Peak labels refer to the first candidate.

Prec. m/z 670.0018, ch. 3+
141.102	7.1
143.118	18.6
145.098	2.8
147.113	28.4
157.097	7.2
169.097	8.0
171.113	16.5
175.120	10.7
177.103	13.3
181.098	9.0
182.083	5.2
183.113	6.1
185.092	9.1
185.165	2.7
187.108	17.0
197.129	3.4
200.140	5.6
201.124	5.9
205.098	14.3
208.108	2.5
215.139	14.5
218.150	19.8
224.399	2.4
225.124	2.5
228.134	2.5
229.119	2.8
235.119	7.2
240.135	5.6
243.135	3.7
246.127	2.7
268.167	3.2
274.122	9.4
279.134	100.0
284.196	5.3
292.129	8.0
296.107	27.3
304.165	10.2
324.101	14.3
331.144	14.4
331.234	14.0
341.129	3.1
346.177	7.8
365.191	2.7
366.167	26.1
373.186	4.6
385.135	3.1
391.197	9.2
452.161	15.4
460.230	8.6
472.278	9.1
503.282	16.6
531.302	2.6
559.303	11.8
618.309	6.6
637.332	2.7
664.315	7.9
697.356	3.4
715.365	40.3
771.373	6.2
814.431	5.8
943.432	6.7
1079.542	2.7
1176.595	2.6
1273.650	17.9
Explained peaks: 147.113 = y(1) +K, 218.150 = y(2) +A, 331.234 = y(3) +L, 503.282 = y(5) +GD, 618.309 = y(6) +N[Deamidated], 715.365 = y(7) +P, 814.431 = y(8) +V, 1079.542 = y(10) +HQ, 1176.595 = y(11) +P, 1273.650 = y(12) +P, 637.332 = y(12)^2+, 171.113 = b(2) +LG, 284.196 = b(3) +I, 200.140 = y(2)-H2O, 201.124 = y(2)-NH3, 697.356 = y(7)-H2O, 143.118 = a(2), 331.144 = int. GIC[Carbamidomethyl], 365.191 = int. HQV, 385.135 = int. PN[Deamidated]GD, 452.161 = int. C[Carbamidomethyl]YQ, 460.230 = int. QPPH
Sequence: LGIC[Carbamidomethyl]YQPPHQVPN[Deamidated]GDLAK 99%
Mods: carbamidomethylation on C4 and deamidation on N13
Calculated mass: 2006.9884 Da
Precursor error: -2.4 ppm
Backbone bonds with an ion: 12 of 17
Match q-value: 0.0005
Protein match: Tubulin alpha chain (SMACR_08161, A0A8S8ZBB6)
Position in protein: 262-279
Species: Sordaria macrospora
Neutral mass: 2006.984 Da

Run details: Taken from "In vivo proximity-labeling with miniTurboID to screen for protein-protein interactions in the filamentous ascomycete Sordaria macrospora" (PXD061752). This one is from Sordaria macrospora. Proximity labeling (BioID) with a smaller miniTurboID biotin ligase was tested in the filamentous fungus Sordaria macrospora, using the STRIPAK interactor SCI1 as bait. Strains expressing SCI1-TurboID, SCI1-miniTurboID (complementing a sci1 deletion) or free TurboID (control) were grown in three biological replicates, and biotinylated proteins were enriched and identified by label-free LC-MS. Experimental condition: material: mycelium, biotin affinity-enriched proteins; medium: Biomalt maize medium. The protease used was trypsin. The mass spectrometer was Q Exactive HF. The peak lists were processed by MaxQuant, which moves fragments of known charge to their 1+ m/z.